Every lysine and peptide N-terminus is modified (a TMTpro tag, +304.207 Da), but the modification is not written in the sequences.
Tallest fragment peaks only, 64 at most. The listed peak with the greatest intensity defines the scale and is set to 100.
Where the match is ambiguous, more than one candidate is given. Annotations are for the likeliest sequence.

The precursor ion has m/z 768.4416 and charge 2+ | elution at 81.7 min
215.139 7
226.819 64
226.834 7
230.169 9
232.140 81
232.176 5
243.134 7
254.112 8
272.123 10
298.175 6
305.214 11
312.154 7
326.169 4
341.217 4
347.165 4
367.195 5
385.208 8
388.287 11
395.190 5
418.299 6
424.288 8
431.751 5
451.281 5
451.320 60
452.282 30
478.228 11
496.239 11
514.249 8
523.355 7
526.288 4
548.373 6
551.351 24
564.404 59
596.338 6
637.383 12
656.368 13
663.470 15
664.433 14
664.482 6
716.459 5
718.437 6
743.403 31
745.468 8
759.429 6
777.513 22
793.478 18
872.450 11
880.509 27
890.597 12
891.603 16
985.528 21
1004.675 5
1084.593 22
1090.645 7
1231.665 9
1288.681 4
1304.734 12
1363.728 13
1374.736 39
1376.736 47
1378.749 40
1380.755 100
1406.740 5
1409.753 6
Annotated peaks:
232.140  y2
347.165  y3
656.368  y6
743.403  y7
872.450  y8
985.528  y9
1084.593  y10
452.282  b1
551.351  b2
664.433  b3
793.478  b4
880.509  b5
1090.645  b7
1304.734  b9
424.288  a1
523.355  a2
759.429  precursor-H2O++
272.123  VN[Deamidated]G internal
298.175  SPL internal
385.208  LVN[Deamidated]G internal
305.214  tag ion
Candidate peptides:
#1 FVLESPLVN[Deamidated]GR 99%
PTMs: deamidation on N9; Formula: C64[13C]7H115N15[15N]2O20; Monoisotopic mass: 1534.8680 Da; Mass error: +0.4 ppm; Explained intensity: 35%; Bonds covered: 8 of 10; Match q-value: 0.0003; Precursor neutral mass: 1534.869 Da

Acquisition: Protein cleavage by trypsin. Instrument of acquisition: Orbitrap Fusion Lumos.